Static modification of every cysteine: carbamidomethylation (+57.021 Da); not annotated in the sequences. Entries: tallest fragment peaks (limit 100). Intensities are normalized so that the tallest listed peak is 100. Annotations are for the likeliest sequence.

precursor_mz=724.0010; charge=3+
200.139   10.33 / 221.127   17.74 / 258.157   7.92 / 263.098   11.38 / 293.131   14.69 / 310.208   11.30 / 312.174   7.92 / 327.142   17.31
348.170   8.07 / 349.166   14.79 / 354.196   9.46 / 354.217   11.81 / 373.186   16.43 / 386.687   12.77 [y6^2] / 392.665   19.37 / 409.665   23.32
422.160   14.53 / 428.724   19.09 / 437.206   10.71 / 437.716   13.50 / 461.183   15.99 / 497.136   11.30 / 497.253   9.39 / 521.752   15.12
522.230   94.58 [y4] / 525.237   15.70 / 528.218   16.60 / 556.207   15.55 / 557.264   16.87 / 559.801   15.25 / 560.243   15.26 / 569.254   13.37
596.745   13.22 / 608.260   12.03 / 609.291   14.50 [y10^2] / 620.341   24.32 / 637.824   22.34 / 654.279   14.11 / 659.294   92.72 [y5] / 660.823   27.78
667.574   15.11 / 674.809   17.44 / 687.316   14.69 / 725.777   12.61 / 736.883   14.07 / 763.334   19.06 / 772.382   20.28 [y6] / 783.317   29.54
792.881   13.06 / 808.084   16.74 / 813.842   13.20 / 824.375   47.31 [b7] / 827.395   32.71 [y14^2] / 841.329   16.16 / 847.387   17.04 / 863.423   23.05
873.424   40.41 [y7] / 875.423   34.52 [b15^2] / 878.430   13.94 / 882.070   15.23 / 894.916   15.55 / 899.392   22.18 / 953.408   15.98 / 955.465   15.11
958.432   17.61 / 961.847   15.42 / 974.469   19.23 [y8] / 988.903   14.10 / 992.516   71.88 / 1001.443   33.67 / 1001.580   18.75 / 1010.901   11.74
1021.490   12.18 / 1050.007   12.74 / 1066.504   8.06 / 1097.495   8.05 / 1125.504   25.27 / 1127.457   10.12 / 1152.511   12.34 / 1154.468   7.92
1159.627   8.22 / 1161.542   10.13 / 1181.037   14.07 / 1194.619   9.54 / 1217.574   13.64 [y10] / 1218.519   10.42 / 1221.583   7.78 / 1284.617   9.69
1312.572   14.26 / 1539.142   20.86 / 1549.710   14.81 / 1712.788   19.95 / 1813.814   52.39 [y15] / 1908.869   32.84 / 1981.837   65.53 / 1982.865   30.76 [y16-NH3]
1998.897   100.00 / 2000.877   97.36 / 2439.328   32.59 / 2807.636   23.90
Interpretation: AVWCAHVEGWTTLHTNCK
How sure: 0.99
Modified residues: only the fixed ones
Precursor error: -3.3 ppm
Share of listed intensity explained: 24%
Bonds covered: 10 of 17
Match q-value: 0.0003
Protein match: Thrombospondin type-1 domain-containing protein 7A (Thsd7a, Q69ZU6)
Taxon: Mus musculus

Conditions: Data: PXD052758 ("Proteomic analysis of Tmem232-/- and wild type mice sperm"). Sample species: Mus musculus. The sample: material: sperm from caudal epididymis; time: 8 weeks old; multiplexed genotypes: Tmem232 knockout and wild type. Digestion enzyme: trypsin. Measurements were performed with timsTOF Pro as the instrument. The peak lists were processed by MaxQuant, which moves fragments of known charge to their 1+ m/z.